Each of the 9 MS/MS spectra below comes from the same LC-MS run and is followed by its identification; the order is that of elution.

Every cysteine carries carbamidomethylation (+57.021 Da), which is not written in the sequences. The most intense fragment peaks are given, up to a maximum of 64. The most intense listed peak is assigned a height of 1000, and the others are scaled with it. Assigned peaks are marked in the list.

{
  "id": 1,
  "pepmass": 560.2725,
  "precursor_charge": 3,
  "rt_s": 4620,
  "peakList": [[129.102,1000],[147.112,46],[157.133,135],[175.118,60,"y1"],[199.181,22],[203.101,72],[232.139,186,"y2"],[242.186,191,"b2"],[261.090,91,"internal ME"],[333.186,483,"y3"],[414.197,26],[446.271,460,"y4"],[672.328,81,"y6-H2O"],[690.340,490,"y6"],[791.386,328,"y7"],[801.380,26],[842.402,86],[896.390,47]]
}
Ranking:
* LKMEAGNGSTEDLTGR - 0.98
Theoretical neutral mass: 1677.7992 Da; Precursor error: -2.1 ppm; Cleavages seen: 7 of 15; Species: Pseudomonas putida

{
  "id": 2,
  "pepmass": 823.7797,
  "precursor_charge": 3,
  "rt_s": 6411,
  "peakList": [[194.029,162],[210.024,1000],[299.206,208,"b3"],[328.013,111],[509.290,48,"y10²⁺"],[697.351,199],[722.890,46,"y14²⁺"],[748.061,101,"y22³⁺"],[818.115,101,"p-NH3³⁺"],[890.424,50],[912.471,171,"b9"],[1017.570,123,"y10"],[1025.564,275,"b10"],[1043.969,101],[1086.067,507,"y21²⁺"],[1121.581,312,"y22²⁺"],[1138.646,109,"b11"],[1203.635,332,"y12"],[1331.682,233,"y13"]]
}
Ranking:
* KVAPTDSNVLIQGESGTGKELVAR - 0.90
Theoretical neutral mass: 2468.3235 Da; Precursor error: -2.5 ppm; Cleavages seen: 7 of 23; Species: Pseudomonas putida

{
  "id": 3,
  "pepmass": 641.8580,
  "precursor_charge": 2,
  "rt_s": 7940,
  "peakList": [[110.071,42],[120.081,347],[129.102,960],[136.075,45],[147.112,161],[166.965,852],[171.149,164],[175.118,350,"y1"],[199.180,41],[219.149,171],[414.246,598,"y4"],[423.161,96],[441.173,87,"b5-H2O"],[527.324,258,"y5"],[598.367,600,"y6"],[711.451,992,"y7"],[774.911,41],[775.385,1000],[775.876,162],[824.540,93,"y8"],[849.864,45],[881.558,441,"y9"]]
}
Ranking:
* EGNTGILALPAAR - 0.99
Theoretical neutral mass: 1281.7041 Da; Precursor error: -2.1 ppm; Cleavages seen: 7 of 12; Species: Pseudomonas putida

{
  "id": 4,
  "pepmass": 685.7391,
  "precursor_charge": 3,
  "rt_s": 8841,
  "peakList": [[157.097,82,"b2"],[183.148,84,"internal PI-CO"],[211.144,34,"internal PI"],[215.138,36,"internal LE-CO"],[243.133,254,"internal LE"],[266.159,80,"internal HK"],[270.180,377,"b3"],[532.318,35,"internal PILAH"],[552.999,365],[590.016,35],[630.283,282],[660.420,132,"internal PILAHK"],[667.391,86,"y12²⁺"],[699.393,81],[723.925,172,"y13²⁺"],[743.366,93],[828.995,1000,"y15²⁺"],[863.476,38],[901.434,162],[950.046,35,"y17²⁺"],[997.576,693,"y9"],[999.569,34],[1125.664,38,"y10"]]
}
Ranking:
* GVLEPILAHKPQSLVIANR - 0.90
Theoretical neutral mass: 2054.2000 Da; Precursor error: -2.2 ppm; Cleavages seen: 7 of 18

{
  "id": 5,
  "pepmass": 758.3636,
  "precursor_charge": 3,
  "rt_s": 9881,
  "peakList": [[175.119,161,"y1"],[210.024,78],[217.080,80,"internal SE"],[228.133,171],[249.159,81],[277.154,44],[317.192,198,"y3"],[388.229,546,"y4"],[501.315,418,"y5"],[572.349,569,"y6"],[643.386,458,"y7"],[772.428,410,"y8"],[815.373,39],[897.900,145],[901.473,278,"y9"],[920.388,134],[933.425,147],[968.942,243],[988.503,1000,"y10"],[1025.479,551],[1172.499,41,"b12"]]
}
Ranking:
* GAQNGCILAGDDISEEAAIAAAR - 0.90
Theoretical neutral mass: 2272.0754 Da; Precursor error: -2.8 ppm; Cleavages seen: 10 of 22; Species: Pseudomonas putida

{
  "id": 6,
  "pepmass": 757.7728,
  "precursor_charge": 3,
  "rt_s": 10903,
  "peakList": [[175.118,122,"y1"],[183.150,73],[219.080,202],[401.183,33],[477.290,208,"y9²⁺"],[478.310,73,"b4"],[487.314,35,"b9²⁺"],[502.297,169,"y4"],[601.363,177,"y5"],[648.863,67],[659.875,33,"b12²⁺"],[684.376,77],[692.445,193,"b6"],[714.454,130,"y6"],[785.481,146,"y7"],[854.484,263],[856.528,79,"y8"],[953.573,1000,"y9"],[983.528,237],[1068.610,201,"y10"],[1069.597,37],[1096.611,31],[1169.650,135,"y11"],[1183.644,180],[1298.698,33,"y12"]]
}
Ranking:
* HKVILTPLAETDPAALVLVDR - 0.99
Theoretical neutral mass: 2270.2998 Da; Precursor error: -1.4 ppm; Cleavages seen: 12 of 20; Species: Pseudomonas putida

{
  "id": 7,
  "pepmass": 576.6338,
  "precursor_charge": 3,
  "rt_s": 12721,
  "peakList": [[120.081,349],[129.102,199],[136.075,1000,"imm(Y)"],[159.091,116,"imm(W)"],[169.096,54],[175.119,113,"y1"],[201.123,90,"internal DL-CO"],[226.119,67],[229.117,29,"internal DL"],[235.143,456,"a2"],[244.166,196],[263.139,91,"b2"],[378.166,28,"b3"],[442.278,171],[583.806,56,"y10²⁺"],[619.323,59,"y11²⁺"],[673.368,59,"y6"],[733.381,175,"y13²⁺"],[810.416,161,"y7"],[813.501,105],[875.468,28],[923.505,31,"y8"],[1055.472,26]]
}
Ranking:
* YVDLAGWLHQAVAER - 0.99
Theoretical neutral mass: 1726.8791 Da; Precursor error: +0.3 ppm; Cleavages seen: 8 of 14; Species: Pseudomonas putida

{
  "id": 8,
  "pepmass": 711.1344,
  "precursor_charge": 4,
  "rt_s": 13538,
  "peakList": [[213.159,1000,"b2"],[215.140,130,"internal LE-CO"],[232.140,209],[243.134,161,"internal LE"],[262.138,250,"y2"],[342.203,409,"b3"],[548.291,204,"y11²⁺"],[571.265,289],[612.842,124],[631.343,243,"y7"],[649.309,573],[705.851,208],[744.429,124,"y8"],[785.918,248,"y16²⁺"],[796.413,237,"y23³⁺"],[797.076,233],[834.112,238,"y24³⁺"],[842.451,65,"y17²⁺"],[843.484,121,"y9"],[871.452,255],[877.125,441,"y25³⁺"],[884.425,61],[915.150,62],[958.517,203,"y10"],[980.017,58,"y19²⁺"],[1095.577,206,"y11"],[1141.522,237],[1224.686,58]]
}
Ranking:
* VLELANDKFQLGFSLAHDVIGGAAIDK - 0.90
Theoretical neutral mass: 2840.5072 Da; Precursor error: +0.4 ppm; Cleavages seen: 12 of 26; Species: Pseudomonas putida

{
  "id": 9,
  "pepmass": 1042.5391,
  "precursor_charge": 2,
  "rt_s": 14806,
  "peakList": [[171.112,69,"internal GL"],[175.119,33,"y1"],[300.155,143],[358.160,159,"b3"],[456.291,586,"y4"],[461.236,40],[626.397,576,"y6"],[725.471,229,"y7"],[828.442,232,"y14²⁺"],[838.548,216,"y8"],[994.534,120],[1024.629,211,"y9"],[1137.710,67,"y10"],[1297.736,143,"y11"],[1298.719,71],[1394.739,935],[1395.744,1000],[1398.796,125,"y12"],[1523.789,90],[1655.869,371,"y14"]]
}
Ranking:
* LEDAPCTCLWLVGLPALR - 0.99
Theoretical neutral mass: 2083.0595 Da; Precursor error: +2.0 ppm; Cleavages seen: 11 of 17; Species: Pseudomonas putida

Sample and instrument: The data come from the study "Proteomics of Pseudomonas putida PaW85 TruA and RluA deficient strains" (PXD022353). Species of origin: Pseudomonas putida KT2440. Experimental condition: strain: PaW85 (KT2440 isogenic); material: whole cells; genotype: rluA deletion; medium: M9 glucose + casamino acids; time: mid-log phase. Proteins were cut into peptides with trypsin. Measurements were performed with LTQ Orbitrap XL as the instrument.